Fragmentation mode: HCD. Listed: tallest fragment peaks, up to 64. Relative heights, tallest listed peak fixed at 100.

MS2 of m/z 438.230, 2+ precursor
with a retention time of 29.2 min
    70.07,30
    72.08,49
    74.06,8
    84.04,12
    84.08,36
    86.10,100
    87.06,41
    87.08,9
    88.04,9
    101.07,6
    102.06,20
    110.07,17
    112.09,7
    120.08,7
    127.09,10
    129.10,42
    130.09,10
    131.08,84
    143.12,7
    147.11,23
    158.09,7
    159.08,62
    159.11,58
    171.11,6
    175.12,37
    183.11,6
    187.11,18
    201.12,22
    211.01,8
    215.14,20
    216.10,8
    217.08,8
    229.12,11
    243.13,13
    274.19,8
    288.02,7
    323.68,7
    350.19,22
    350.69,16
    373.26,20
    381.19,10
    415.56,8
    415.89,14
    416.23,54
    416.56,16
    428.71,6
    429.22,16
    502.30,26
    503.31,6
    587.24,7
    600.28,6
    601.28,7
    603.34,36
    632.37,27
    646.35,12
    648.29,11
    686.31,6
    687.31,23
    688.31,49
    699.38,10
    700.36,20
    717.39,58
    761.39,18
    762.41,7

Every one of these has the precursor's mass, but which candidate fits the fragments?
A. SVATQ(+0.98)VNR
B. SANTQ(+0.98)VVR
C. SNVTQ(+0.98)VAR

Answer: B

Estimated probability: 0.90
Fragment matches:
72.08: immonium V
74.06: immonium T
87.06: immonium N
112.09: immonium R-NH3
131.08: a2
158.09: y1-NH3
159.08: b2
175.12: y1
274.19: y2
350.19: y6-H2O^2+
350.69: y6-NH3^2+
373.26: y3
502.30: y4
603.34: y5
699.38: y6-H2O
700.36: y6-NH3
717.39: y6